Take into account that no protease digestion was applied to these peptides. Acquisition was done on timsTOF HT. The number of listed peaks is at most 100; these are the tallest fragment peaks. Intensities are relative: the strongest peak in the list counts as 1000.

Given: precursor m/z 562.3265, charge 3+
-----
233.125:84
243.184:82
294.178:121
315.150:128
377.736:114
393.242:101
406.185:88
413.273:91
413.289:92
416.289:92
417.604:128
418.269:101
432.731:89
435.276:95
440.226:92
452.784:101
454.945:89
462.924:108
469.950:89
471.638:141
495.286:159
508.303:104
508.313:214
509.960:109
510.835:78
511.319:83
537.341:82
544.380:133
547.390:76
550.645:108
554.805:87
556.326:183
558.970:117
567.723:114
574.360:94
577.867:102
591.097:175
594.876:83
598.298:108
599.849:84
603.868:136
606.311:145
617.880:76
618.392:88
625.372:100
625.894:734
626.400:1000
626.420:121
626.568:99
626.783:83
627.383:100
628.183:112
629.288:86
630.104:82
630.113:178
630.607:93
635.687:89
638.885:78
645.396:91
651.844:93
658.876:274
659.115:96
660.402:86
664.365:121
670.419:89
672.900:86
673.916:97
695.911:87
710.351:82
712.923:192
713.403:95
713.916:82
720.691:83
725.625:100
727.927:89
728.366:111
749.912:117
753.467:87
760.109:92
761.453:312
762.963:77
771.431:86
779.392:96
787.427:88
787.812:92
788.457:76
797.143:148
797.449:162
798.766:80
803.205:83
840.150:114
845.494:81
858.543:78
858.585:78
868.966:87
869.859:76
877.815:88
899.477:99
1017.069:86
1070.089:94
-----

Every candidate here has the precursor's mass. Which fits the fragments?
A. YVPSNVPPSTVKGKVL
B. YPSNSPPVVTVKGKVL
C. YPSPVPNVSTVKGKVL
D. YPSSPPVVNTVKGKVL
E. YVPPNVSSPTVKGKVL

YPSSPPVVNTVKGKVL, labeled D. Per candidate, the matched b and y ions number 3 for A, 4 for B, 4 for C, 8 for D and 4 for E.

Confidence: near certain, 99%
Peak labels: 626.40 (y12++ M+1), 625.89 (y12++), 761.45 (y15++), 712.92 (y14++), 556.33 (precursor-H2O+++), 544.38 (y5), 626.42 (y6-NH3), 728.37 (b7), 416.29 (y4), 629.29 (b6), 660.40 (y13-H2O++), 233.13 (a2), 710.35 (b7-H2O), 858.54 (y8)